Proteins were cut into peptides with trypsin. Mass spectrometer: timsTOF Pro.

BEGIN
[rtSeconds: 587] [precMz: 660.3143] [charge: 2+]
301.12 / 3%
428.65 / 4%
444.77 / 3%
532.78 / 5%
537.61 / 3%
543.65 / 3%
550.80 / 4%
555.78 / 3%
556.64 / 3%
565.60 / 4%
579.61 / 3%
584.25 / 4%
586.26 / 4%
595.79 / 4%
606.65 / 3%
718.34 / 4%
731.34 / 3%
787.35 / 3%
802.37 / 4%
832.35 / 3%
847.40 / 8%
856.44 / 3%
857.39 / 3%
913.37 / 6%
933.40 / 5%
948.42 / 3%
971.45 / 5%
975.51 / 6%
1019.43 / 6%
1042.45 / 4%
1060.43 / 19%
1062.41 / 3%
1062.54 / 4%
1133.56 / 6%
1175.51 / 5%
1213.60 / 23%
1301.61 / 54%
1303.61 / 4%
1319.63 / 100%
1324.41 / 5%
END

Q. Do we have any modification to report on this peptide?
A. Nope.

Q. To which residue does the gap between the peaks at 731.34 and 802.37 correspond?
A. The distance between the peaks is 71.03, which fits the residue mass of alanine (A), 71.04.

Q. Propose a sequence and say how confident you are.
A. EGASKEEAEELK
Est. probability: 0.99

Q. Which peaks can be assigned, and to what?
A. y11 2+ (595.79); b7 (731.34); b8 (802.37); y7 (847.40); y8 (975.51); b10-H2O (1042.45); b10 (1060.43); y9 (1062.54); y10 (1133.56); prec (1319.63)